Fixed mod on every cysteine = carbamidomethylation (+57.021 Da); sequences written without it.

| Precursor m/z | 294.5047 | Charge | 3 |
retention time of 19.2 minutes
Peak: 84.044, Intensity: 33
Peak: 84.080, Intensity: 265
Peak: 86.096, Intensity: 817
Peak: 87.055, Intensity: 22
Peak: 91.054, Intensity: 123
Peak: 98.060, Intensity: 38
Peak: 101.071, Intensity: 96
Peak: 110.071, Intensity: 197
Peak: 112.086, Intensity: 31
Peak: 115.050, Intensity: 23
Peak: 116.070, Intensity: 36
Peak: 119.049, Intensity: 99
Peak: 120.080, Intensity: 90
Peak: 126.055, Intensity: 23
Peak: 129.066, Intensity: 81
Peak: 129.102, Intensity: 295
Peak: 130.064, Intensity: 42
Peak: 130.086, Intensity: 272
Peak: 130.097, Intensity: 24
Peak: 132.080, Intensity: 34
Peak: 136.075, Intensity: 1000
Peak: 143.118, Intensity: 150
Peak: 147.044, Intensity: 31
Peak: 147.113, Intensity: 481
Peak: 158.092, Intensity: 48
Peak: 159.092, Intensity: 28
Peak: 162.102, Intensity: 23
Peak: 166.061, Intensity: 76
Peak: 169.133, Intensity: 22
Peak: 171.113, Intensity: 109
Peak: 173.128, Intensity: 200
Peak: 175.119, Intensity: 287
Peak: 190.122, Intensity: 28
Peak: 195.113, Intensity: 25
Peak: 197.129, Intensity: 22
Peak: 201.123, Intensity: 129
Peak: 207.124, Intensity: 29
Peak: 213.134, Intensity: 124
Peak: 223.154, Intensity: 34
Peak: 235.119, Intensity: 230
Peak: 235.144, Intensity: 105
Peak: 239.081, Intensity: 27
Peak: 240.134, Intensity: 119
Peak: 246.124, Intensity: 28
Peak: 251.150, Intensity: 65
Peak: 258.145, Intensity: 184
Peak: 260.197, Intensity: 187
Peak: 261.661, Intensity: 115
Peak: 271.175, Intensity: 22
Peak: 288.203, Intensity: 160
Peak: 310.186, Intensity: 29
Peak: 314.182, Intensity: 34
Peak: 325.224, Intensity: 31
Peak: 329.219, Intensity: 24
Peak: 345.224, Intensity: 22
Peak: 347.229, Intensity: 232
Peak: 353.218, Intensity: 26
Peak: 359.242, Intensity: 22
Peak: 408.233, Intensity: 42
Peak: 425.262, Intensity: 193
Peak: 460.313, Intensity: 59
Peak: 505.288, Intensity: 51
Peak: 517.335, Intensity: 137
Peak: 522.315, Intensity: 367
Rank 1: YVPPHLR
Est. probability: 0.99
Close rivals: none
Mods: none; Formula: C42H64N12O9; Calculated mass: 880.4919 Da; Precursor error: +0.4 ppm; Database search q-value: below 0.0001; Species: Toxoplasma gondii; Observed mass: 880.492 Da
Ion assignments:
Peak: 84.044, Intensity: 33 ?
Peak: 84.080, Intensity: 265 ?
Peak: 86.096, Intensity: 817 L/I immonium
Peak: 87.055, Intensity: 22 ?
Peak: 91.054, Intensity: 123 ?
Peak: 98.060, Intensity: 38 ?
Peak: 101.071, Intensity: 96 ?
Peak: 110.071, Intensity: 197 H immonium
Peak: 112.086, Intensity: 31 R-NH3 immonium
Peak: 115.050, Intensity: 23 ?
Peak: 116.070, Intensity: 36 ?
Peak: 119.049, Intensity: 99 ?
Peak: 120.080, Intensity: 90 ?
Peak: 126.055, Intensity: 23 ?
Peak: 129.066, Intensity: 81 ?
Peak: 129.102, Intensity: 295 ?
Peak: 130.064, Intensity: 42 ?
Peak: 130.086, Intensity: 272 ?
Peak: 130.097, Intensity: 24 ?
Peak: 132.080, Intensity: 34 ?
Peak: 136.075, Intensity: 1000 Y immonium
Peak: 143.118, Intensity: 150 ?
Peak: 147.044, Intensity: 31 ?
Peak: 147.113, Intensity: 481 ?
Peak: 158.092, Intensity: 48 y1-NH3
Peak: 159.092, Intensity: 28 ?
Peak: 162.102, Intensity: 23 ?
Peak: 166.061, Intensity: 76 ?
Peak: 169.133, Intensity: 22 internal VP-CO
Peak: 171.113, Intensity: 109 ?
Peak: 173.128, Intensity: 200 ?
Peak: 175.119, Intensity: 287 y1
Peak: 190.122, Intensity: 28 ?
Peak: 195.113, Intensity: 25 internal PP
Peak: 197.129, Intensity: 22 internal VP
Peak: 201.123, Intensity: 129 ?
Peak: 207.124, Intensity: 29 internal PH-CO
Peak: 213.134, Intensity: 124 y3++
Peak: 223.154, Intensity: 34 internal HL-CO
Peak: 235.119, Intensity: 230 internal PH
Peak: 235.144, Intensity: 105 a2
Peak: 239.081, Intensity: 27 ?
Peak: 240.134, Intensity: 119 ?
Peak: 246.124, Intensity: 28 ?
Peak: 251.150, Intensity: 65 internal HL
Peak: 258.145, Intensity: 184 ?
Peak: 260.197, Intensity: 187 ?
Peak: 261.661, Intensity: 115 y4++
Peak: 271.175, Intensity: 22 y2-NH3
Peak: 288.203, Intensity: 160 y2
Peak: 310.186, Intensity: 29 y5++
Peak: 314.182, Intensity: 34 ?
Peak: 325.224, Intensity: 31 ?
Peak: 329.219, Intensity: 24 ?
Peak: 345.224, Intensity: 22 ?
Peak: 347.229, Intensity: 232 ?
Peak: 353.218, Intensity: 26 ?
Peak: 359.242, Intensity: 22 ?
Peak: 408.233, Intensity: 42 y3-NH3
Peak: 425.262, Intensity: 193 y3
Peak: 460.313, Intensity: 59 ?
Peak: 505.288, Intensity: 51 y4-NH3
Peak: 517.335, Intensity: 137 ?
Peak: 522.315, Intensity: 367 y4

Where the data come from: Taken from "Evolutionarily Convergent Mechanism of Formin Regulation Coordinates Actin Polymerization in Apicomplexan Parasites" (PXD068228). Species sampled: Toxoplasma gondii ME49. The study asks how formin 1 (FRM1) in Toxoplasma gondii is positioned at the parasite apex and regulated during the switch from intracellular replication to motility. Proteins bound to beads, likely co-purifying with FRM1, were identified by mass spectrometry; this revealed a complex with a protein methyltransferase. Experimental condition: strain: ME49; extract: in-gel tryptic digest. Protein digestion was performed with trypsin. The experiment used Orbitrap Eclipse as its mass spectrometer.